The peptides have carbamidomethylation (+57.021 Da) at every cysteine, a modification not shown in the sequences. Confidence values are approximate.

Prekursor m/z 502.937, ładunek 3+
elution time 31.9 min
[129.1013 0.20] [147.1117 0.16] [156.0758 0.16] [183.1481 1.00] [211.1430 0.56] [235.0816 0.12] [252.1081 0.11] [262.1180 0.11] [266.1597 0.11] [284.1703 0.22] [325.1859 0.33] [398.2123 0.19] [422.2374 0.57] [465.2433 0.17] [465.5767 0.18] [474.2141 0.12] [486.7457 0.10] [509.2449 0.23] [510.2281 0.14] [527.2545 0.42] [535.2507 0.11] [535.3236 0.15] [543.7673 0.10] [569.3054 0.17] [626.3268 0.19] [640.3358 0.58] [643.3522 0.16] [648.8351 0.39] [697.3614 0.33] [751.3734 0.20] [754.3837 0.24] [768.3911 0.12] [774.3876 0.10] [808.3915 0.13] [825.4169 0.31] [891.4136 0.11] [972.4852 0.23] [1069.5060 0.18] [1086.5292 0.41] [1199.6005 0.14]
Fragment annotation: 147.1117 y1+ +K, 284.1703 y2+ +H, 398.2123 y3+ +N, 527.2545 y4+ +E, 640.3358 y5+ +I, 768.3911 y6+ +Q, 825.4169 y7+ +G, 972.4852 y8+ +F, 486.7457 y8++, 1086.5292 y9+ +N, 543.7673 y9++, 1199.6005 y10+ +L, 648.8351 y11++ +P, 697.3614 y12++ +P, 465.2433 y12+++, 211.1430 b2+ +IP, 535.3236 b5+ +PLN, 129.1013 y1-H2O+, 266.1597 y2-H2O+, 509.2449 y4-H2O+, 510.2281 y4-NH3+, 751.3734 y6-NH3+, 808.3915 y7-NH3+, 1069.5060 y9-NH3+, 535.2507 y9-NH3++, 183.1481 a2+, 252.1081 int(NH), 262.1180 int(NF), 325.1859 int(PLN), 422.2374 int(PPLN), 569.3054 int(PPLNF), 626.3268 int(PPLNFG), 465.5767 y12+++ isotope
Call: IPPLNFGQIENHK
Match probability: 99%
Chemical formula: C69H107N19O19; Calculated mass: 1505.7991 Da; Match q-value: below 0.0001; Species: Flavobacterium johnsoniae; Observed mass: 1505.789 Da; Stretches of unproven order: none

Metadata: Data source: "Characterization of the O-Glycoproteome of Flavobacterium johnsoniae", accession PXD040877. Derived from Flavobacterium johnsoniae UW101. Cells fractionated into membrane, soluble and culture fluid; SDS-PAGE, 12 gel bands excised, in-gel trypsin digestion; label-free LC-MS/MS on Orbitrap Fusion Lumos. Proteolytic enzyme: trypsin. Instrument for these spectra: Orbitrap Fusion Lumos.